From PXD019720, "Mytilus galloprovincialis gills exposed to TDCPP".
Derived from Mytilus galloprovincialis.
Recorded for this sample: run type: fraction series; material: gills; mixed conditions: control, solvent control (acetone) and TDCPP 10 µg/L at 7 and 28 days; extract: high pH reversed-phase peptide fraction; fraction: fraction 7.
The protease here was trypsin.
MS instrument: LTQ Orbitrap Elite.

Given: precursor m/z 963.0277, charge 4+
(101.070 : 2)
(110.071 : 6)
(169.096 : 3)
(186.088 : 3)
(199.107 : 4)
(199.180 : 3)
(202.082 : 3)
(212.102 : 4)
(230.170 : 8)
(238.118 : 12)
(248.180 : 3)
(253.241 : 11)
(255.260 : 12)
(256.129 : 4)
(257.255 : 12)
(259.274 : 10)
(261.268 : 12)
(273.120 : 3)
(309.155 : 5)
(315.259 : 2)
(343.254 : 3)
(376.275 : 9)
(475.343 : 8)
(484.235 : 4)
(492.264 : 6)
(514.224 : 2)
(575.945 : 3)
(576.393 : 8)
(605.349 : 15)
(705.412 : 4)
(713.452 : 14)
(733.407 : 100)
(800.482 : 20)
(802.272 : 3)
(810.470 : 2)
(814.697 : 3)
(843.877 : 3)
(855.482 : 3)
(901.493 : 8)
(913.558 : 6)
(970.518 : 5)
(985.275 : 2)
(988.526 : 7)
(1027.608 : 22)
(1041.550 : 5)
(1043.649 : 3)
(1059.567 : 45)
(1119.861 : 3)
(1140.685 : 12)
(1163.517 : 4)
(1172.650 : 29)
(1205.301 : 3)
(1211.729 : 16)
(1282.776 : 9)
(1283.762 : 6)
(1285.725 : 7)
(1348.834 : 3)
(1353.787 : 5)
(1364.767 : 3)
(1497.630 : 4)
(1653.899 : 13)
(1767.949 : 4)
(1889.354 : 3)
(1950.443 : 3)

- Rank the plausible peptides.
  1) (+229.16)-DFIQPASALIAASNAANPTIGDQAAALNLSHTVK(+229.16) [99%]

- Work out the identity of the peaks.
  733.407,b4
1059.567,b8
1172.650,b9
1027.608,y7
800.482,y5
1211.729,y9
605.349,b3
713.452,y4
1653.899,y14
1140.685,y8
238.118,int. PAS-H2O
376.275,y1
1282.776,y10
230.170,tag ion
475.343,y2
576.393,y3
901.493,b6
988.526,b7
1285.725,b10
492.264,b2
913.558,y6
110.071,immonium H
1041.550,b8-H2O
1353.787,y11
970.518,b7-H2O
212.102,int. NP
256.129,int. PAS
705.412,a4
199.107,int. PT
273.120,int. ASN
202.082,int. SN
169.096,int. PA
186.088,int. NA
101.070,immonium Q

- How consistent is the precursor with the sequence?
  Referenced to the computed m/z of 963.0282, the error is -0.5 ppm.